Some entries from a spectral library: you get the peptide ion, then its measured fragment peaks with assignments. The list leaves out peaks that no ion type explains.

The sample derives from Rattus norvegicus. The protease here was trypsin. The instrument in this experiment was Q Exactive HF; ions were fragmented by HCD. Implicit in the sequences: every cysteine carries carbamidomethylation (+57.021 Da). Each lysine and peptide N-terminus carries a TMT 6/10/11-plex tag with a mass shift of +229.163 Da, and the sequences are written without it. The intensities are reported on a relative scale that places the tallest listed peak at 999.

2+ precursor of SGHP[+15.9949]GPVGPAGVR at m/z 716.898
175.119:300 <y1>
230.170:253 <whole tag>
289.208:40 <a1>
317.203:146 <b1>
374.224:190 <b2>
483.287:272 <a3>
511.283:734 <b3>
556.318:94 <y6>
580.307:80 <b11^2>
624.328:62 <b4>
629.841:52 <b12^2>
681.356:75 <b5>
707.899:128 <prec-H2O^2>
708.387:183 <prec-NH3^2>
752.438:82 <y8>
809.465:87 <y9>
877.471:70 <b7>
905.490:46 <y10-NH3>
922.513:999 <y10>
1059.561:61 <y11>
1116.599:83 <y12>
Probability correct: 0.90

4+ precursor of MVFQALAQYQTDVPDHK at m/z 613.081
101.071:254 <immonium Q>
120.081:638 <immonium F>
136.076:669 <immonium Y>
200.103:172 <int. QA>
230.171:200 <whole tag>
292.130:138 <int. QY>
363.213:253 <y4^2>
376.276:604 <y1>
460.279:415 <b2>
513.335:463 <y2>
607.351:402 <b3>
666.346:173 <y9^2>
725.415:999 <y4>
735.410:487 <b4>
765.893:162 <y11^2>
806.446:861 <b5>
824.484:120 <y5>
919.525:142 <b6>
Probability correct: 0.99

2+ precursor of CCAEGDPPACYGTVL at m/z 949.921
133.043:54 <immonium C(cam)>
136.076:92 <immonium Y>
173.129:24 <int. TV-CO>
201.124:27 <int. TV>
230.171:34 <whole tag>
231.171:43 <y2>
266.150:87 <int. PPA>
296.106:43 <int. CY-CO>
304.130:64 <int. YGT-H2O>
322.139:25 <int. YGT>
324.101:31 <int. CY>
329.128:23 <int. PAC>
381.123:31 <int. CYG>
390.199:22 <b1>
426.181:79 <int. PPAC>
589.244:27 <int. PPACY>
621.271:37 <b3>
646.265:27 <int. PPACYG>
750.312:73 <b4>
904.348:61 <b6-H2O>
922.360:999 <b6>
977.478:76 <y9>
1019.414:58 <b7>
1187.505:98 <b9>
1347.535:42 <b10>
Probability correct: 0.99

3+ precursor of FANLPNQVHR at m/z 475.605
101.072:65 <immonium Q>
110.072:402 <immonium H>
112.087:53 <immonium R-NH3>
120.081:82 <immonium F>
158.093:84 <y1-NH3>
175.119:404 <y1>
212.104:85 <int. PN>
230.171:291 <whole tag>
312.178:106 <y2>
340.161:55 <int. PNQ>
375.704:138 <y6^2>
377.236:110 <b1>
411.246:118 <y3>
448.276:194 <b2>
534.323:87 <a3>
539.305:138 <y4>
562.320:999 <b3>
636.316:50 <y5-NH3>
647.412:130 <a4>
653.349:228 <y5>
675.405:331 <b4>
733.376:94 <y6-NH3>
750.403:454 <y6>
Probability correct: 0.99